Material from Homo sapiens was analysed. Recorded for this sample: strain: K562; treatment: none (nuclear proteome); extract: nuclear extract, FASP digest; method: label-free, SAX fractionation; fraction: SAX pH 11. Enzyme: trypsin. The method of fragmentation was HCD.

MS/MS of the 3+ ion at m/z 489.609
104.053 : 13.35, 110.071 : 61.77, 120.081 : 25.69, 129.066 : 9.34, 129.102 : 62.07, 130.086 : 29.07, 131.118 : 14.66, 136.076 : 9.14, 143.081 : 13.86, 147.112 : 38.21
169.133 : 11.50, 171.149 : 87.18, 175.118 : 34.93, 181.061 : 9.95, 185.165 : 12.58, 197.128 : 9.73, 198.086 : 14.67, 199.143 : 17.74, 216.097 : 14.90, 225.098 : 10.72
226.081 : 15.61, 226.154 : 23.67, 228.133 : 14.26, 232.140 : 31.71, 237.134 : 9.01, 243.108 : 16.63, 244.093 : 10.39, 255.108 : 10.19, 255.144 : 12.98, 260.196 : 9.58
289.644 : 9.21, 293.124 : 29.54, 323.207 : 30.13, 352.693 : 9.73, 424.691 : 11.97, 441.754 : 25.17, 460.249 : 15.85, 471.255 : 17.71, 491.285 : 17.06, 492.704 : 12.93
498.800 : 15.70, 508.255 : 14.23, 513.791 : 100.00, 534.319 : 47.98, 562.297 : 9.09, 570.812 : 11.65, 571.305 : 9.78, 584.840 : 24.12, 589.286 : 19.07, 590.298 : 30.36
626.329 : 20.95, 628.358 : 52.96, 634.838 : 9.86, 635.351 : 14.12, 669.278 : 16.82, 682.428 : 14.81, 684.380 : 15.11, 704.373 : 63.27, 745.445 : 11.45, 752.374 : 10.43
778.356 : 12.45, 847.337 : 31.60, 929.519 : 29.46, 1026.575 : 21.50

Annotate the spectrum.
104.053 (Imm-M), 171.149 (a2), 175.118 (y1), 199.143 (b2), 323.207 (internal-PPK), 352.693 (y6^2+), 508.255 (y4), 513.791 (y9^2+), 562.297 (y10-NH3^2+), 570.812 (y10^2+), 590.298 (y5-NH3), 626.329 (y11-NH3^2+), 634.838 (y11^2+), 635.351 (b6), 684.380 (y12^2+), 704.373 (y6), 929.519 (y8), 1026.575 (y9)

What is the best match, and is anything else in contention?
VVQNPPKPVMTTR, very high